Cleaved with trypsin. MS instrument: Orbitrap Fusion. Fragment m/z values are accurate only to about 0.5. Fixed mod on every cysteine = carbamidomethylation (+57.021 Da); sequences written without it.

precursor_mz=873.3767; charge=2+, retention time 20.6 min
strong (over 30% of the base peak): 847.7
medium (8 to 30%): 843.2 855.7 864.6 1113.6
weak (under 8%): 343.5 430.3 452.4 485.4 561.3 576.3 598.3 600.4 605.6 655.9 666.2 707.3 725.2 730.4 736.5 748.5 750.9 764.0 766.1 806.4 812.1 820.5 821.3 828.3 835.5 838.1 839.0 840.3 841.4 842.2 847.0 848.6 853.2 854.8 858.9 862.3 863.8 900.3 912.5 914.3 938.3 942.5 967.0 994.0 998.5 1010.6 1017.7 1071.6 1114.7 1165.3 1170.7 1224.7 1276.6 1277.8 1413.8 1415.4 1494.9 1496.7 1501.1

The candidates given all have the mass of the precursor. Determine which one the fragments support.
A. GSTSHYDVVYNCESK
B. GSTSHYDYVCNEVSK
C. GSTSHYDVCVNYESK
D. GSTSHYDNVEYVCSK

Answer: B, GSTSHYDYVCNEVSK.

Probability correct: 0.99
Marked peaks: 576.3 y5, 730.4 b7-H2O, 736.5 y6, 750.9 y12²⁺, 835.5 y7, 864.6 prec-H2O²⁺, 998.5 y8, 1113.6 y9, 1114.7 y9 M+1, 1276.6 y10, 1277.8 y10 M+1